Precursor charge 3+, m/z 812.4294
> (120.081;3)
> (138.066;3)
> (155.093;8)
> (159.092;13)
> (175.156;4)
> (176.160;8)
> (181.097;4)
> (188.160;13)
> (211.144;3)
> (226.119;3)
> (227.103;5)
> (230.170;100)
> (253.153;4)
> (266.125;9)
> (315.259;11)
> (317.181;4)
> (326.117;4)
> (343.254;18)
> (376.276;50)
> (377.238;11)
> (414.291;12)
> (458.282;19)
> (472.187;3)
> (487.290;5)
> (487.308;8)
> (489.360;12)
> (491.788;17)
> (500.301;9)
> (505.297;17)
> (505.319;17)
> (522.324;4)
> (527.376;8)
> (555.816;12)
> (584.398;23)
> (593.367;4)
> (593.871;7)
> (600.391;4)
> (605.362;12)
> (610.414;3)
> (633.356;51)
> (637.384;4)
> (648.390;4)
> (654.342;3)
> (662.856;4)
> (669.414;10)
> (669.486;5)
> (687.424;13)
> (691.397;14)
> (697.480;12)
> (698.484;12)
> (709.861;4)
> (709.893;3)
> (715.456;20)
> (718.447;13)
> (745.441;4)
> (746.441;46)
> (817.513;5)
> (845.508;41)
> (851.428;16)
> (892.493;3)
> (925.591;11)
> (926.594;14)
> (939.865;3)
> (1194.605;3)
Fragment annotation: 376.276 is y1 +K[TMT6plex], 505.319 is y2 +E, 691.397 is y3 +W, 851.428 is y4 +C[Carbamidomethyl], 1194.605 is y7 +TEL, 377.238 is b1 +[TMT6plex]-F, 505.297 is b2 +Q, 633.356 is b3 +Q, 746.441 is b4 +L, 845.508 is b5 +V, 491.788 is b6^2 +H, 555.816 is b7^2 +Q, 487.308 is y2-H2O, 487.290 is b2-H2O, 662.856 is b9-H2O^2, 605.362 is a3, 718.447 is a4, 817.513 is a5, 266.125 is internal HQ, 120.081 is immonium F, 159.092 is immonium W, 230.170 is intact tag
Call: [TMT6plex]-FQQLVHQMTELC[Carbamidomethyl]WEK[TMT6plex]
Assignment confidence: 0.99
Modified residues: a TMT 6/10/11-plex tag on the N-terminus, carbamidomethylation on C12 and a TMT 6/10/11-plex tag on K15; Elemental formula: C104[13C]8H173N25[15N]2O29S2; Calculated mass: 2434.2543 Da; Precursor mass error: +5.0 ppm; Protein match: Mitochondrial import inner membrane translocase subunit Tim8 A (Timm8a1, Q9WVA2)
Looks chimeric with: [TMT6plex]-IALGIPLPEIK[TMT6plex] [z=2] - 414.291 is b2, 489.360 is y2, 527.376 is b3, 584.398 is b4, 697.480 is b5, 715.456 is y4, 925.591 is y6

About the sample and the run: The material is from Mus musculus. The digesting enzyme was trypsin. What were the spectra measured on? Q Exactive HF.